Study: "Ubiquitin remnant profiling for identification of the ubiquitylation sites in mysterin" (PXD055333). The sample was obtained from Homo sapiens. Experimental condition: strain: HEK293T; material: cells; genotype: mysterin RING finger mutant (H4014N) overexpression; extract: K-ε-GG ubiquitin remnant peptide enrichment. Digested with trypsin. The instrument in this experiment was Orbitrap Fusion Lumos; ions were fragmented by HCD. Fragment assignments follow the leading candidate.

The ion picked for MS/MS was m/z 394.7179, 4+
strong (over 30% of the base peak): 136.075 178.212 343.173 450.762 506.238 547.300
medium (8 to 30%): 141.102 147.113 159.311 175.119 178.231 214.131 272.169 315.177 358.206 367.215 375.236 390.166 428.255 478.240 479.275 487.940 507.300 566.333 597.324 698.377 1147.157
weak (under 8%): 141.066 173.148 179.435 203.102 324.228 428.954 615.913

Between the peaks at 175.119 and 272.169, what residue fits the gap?
The difference is 97.050, which corresponds to proline (P), residue mass 97.053.

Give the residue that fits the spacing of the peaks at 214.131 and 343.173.
Gap: 129.042 | Match: glutamate (E) | Residue mass: 129.043

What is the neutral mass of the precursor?
With 1.00728 as the proton mass, (m/z − 1.00728) × 4 = 1574.842 Da.

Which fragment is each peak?
b3 343.173, b4 506.238, Y immonium 136.075, y6^2 479.275, y5^2 358.206, a4 478.240, y1 175.119, y2 272.169, y5-17 698.377, a3 315.177, y4-17 597.324, b2 214.131

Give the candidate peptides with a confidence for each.
RGEYIK[GG]TWRPR
Confidence: 99%